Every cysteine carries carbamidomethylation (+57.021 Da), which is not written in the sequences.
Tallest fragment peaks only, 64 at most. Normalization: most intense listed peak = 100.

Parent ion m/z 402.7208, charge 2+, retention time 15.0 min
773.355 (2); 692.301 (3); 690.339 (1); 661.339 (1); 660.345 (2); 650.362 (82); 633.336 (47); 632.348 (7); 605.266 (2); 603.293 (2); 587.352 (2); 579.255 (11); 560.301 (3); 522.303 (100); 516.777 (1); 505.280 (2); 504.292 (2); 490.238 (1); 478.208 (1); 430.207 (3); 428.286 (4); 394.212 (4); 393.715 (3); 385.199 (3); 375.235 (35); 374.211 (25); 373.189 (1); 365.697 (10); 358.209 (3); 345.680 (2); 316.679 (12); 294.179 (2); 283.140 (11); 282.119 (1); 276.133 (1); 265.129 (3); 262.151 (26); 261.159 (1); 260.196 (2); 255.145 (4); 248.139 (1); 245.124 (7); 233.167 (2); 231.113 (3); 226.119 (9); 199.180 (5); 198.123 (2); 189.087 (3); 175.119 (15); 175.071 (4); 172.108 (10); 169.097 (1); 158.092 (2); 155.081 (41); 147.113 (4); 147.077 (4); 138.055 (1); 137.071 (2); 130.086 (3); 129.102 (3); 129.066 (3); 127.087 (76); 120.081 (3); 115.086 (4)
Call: GPQFISR
Match confidence: 0.99
Modifications: none; Chemical formula: C36H57N11O10; Precursor mass error: -2.4 ppm; Share of listed intensity explained: 85%; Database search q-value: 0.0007; From protein: Aa1018 (Vtn, Q7TQ11); Organism: Rattus norvegicus; Neutral mass: 803.427 Da; Order not shown by the fragments: none
Ions assigned: 175.119 is y1; 262.151 is y2; 375.235 is y3; 522.303 is y4; 650.362 is y5; 374.211 is y6^2+; 155.081 is b2; 283.140 is b3; 430.207 is b4; 158.092 is y1-17; 245.124 is y2-17; 358.209 is y3-17; 504.292 is y4-18; 505.280 is y4-17; 632.348 is y5-18; 633.336 is y5-17; 316.679 is y5-18^2+; 365.697 is y6-17^2+; 137.071 is b2-18; 265.129 is b3-18; 127.087 is a2; 255.145 is a3; 393.715 is prec-18^2+; 394.212 is prec-17^2+; 198.123 is int. PQ-28; 226.119 is int. PQ; 233.167 is int. FI-28; 248.139 is int. QF-28; 261.159 is int. FI; 276.133 is int. QF; 373.189 is int. PQF; 120.081 is Imm-F

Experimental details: The analysed material came from Rattus norvegicus. The sample: material: decellularized polycaprolactone fiber reinforced biotube. The peptides result from digestion with trypsin. Instrument: Orbitrap Fusion, HCD.